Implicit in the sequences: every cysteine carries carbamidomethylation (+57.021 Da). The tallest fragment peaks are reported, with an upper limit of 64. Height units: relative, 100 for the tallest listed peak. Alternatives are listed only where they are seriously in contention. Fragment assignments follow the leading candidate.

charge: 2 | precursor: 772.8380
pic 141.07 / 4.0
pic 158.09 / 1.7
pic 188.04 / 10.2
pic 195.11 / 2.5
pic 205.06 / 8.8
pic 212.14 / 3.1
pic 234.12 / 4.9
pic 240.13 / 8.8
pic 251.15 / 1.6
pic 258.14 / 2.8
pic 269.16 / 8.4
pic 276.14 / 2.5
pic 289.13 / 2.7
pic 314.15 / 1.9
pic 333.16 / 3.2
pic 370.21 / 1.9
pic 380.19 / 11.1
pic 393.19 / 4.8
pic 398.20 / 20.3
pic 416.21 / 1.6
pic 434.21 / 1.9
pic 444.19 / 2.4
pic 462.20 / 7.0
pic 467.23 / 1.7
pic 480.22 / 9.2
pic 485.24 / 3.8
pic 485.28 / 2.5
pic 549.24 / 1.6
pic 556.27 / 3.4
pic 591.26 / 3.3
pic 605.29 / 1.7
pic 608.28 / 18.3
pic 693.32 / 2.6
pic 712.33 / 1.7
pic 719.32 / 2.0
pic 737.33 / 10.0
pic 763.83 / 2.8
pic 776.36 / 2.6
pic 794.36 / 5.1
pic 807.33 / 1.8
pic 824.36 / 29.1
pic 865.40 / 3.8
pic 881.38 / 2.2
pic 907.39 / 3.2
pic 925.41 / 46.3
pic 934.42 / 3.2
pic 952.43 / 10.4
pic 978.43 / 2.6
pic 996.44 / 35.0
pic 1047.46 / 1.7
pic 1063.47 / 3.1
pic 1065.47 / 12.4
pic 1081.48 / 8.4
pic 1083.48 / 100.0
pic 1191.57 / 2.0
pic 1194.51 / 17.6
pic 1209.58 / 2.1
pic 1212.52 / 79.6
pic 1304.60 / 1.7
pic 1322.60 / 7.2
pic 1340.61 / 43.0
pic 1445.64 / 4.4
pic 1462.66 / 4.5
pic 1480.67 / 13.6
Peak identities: y3 at 393.19, y4 at 480.22, y5 at 608.28, y6 at 737.33, y7 at 824.36, y8 at 925.41, y9 at 996.44, y10 at 1083.48, y11 at 1212.52, y12 at 1340.61, b2 at 205.06, b3 at 333.16, b4 at 462.20, b5 at 549.24, y2-17 at 289.13, y5-17 at 591.26, y6-18 at 719.32, y7-17 at 807.33, y8-18 at 907.39, y9-18 at 978.43, y11-18 at 1194.51, y12-18 at 1322.60, b2-64 at 141.07, b3-64 at 269.16, b4-64 at 398.20, b4-18 at 444.19, b5-64 at 485.24, b6-64 at 556.27, a4 at 434.21, prec-18(2+) at 763.83, internal KE-18 at 240.13, internal KE at 258.14, internal M[+15.9949]K at 276.14, internal KESA at 416.21
Candidate: GM[+15.9949]KESATSEQSSRM
P(correct): 99%
Monoisotopic mass: 1543.6607 Da; Share of listed intensity explained: 79%; Cleavages seen: 10 of 13; Species: Caenorhabditis elegans; Precursor neutral mass: 1543.661 Da; Cleavage: one end was not made by the enzyme; Order not shown by the fragments: G1-M2, S12-M14

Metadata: Sample organism: Caenorhabditis elegans. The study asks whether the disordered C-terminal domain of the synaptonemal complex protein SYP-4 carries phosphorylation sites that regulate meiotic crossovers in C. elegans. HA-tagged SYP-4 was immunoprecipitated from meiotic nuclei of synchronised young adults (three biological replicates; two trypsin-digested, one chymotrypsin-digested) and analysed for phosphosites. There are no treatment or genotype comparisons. Sample details: strain: syp-4::ha(ie29); gfp::cosa-1(meIs8); genotype: HA-tagged SYP-4, GFP-tagged COSA-1; material: meiotic nuclei from germline; time: young adult (48 hours after L1); medium: peptone-enriched nematode growth medium with E. coli OP50; treatment: bait: anti-HA antibody (SYP-4::HA); extract: anti-HA immunoprecipitation, in-gel digestion. The digest was prepared with chymotrypsin.